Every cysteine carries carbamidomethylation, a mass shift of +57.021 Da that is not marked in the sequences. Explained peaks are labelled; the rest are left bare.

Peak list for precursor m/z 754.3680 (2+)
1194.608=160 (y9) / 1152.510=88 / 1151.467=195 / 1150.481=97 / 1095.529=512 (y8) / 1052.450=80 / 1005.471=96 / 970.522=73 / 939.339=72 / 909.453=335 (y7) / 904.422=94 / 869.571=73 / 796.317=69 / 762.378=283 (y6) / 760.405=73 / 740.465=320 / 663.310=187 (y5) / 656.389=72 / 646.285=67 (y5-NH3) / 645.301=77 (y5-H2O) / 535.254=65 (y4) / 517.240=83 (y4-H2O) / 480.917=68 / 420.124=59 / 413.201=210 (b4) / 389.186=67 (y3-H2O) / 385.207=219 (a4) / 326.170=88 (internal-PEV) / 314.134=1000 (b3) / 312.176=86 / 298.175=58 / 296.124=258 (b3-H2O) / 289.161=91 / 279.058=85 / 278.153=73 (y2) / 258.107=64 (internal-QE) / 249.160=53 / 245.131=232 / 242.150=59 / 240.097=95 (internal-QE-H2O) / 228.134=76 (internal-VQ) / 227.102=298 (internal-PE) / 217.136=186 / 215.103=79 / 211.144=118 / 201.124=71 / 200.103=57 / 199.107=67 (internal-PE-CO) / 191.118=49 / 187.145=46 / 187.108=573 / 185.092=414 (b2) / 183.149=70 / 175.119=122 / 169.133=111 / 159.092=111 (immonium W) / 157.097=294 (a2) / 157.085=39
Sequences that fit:
- SPEVWFVQQEMK (confident)
Modified residues: none
Molecular formula: C69H102N16O20S
Theoretical neutral mass: 1506.7177 Da
Mass error: +2.5 ppm
Share of listed intensity explained: 58%
Backbone bonds with an ion: 8 of 11
Protein match: Peptidase M14 domain-containing protein (PA2831, Q9I012)
Organism: Pseudomonas aeruginosa
Stretches of unproven order: S1-P2, Q9-E10, M11-K12

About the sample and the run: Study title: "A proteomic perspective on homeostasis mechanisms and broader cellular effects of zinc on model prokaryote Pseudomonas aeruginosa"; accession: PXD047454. Organism: Pseudomonas aeruginosa PAO1. The sample: material: cells; medium: M9 minimal medium; time: 16 h (mid-log phase). The peptides come from proteins digested with trypsin. Mass spectrometer: Q Exactive.